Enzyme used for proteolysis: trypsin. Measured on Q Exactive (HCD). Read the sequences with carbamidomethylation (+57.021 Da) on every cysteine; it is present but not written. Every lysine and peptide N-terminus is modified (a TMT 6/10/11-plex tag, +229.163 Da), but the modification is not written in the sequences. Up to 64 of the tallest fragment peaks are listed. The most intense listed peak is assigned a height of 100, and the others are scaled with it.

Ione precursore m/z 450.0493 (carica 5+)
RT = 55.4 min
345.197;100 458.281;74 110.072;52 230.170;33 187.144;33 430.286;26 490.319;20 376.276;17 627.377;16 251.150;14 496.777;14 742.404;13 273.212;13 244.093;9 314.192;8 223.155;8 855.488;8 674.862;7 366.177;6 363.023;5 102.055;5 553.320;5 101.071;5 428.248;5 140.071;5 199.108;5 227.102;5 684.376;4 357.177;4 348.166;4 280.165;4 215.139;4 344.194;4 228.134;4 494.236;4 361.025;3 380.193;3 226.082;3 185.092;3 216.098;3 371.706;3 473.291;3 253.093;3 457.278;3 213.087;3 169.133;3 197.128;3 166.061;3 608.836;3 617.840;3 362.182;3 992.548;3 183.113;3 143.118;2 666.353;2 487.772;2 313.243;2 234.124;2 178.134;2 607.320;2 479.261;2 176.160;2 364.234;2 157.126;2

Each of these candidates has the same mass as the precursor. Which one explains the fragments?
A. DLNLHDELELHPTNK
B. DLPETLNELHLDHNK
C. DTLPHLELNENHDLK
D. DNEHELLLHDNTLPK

Selected: B, DLPETLNELHLDHNK.

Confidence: 99%
Explained peaks: 376.276 (y1); 490.319 (y2); 627.377 (y3); 314.192 (y3++); 742.404 (y4); 371.706 (y4++); 855.488 (y5); 428.248 (y5++); 992.548 (y6); 496.777 (y6++); 553.320 (y7++); 617.840 (y8++); 674.862 (y9++); 345.197 (b1); 458.281 (b2); 684.376 (b4); 473.291 (y2-NH3); 487.772 (y6-H2O++); 608.836 (y8-H2O++); 430.286 (a2); 187.144 (int(TL-CO)); 197.128 (int(TL-H2O)); 199.108 (int(PE-CO)); 215.139 (int(TL)); 216.098 (int(NE-CO)); 223.155 (int(LH-CO)); 226.082 (int(NE-H2O)); 227.102 (int(PE)); 228.134 (int(LN)); 244.093 (int(NE)); 251.150 (int(LH)); 253.093 (int(DH)); 357.177 (int(LNE)); 362.182 (int(ELH-H2O)); 364.234 (int(LHL)); 366.177 (int(HLD)); 380.193 (int(ELH)); 479.261 (int(LHLD)); 494.236 (int(NELH)); 102.055 (immonium E); 110.072 (immonium H); 230.170 (whole tag)